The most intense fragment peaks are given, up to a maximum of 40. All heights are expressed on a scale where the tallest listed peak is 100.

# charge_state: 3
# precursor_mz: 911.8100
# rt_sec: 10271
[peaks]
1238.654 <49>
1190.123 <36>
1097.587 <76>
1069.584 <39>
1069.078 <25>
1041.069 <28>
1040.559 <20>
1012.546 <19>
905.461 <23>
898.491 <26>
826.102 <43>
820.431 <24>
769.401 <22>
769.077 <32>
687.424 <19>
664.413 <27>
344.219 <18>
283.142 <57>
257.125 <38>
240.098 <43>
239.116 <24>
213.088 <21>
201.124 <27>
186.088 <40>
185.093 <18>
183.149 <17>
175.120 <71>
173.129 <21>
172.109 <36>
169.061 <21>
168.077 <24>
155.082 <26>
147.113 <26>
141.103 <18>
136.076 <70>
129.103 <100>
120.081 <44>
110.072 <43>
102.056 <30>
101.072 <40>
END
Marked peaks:
| m/z | ion |
|---|---|
| 175.120 | y1 +R |
| 687.424 | y6 |
| 344.219 | y6²⁺ |
| 664.413 | y12²⁺ |
| 898.491 | y16²⁺ |
| 1040.559 | y20²⁺ |
| 1069.078 | y21²⁺ +G |
| 1097.587 | y22²⁺ +G |
| 1190.123 | y24²⁺ +GQ |
| 1238.654 | y25²⁺ +P |
| 826.102 | y25³⁺ |
| 186.088 | b2 +QG |
| 257.125 | b3 +A |
| 168.077 | b2-H2O |
| 169.061 | b2-NH3 |
| 239.116 | b3-H2O |
| 240.098 | b3-NH3 |
| 101.072 | a1 |
| 155.082 | int(PG) |
| 173.129 | int(LS-CO) |
| 201.124 | int(LS) |
| 283.142 | int(PGQ) |
| 102.056 | immonium E |
| 110.072 | immonium H |
| 1041.069 | y20²⁺ isotope |
| 1069.584 | y21²⁺ isotope |
Suggested sequence: QGAPGQGGGGGLSHEDTLALLEGLVSRR via the M+1 peak
How sure: probable
Chemical formula: C114H190N38O40; Calculated monoisotopic mass: 2731.4002 Da; Share of listed intensity explained: 66%; Cleavages seen: 10 of 27; Precursor neutral mass: 2732.408 Da (M+1 peak)

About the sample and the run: The sample originates from Homo sapiens. Experimental condition: material: peripheral blood mononuclear cells; treatment: untreated control; extract: nuclear proteins; method: Q Exactive LC-MS/MS. Proteolysis was carried out with trypsin. Peptides were fragmented with HCD.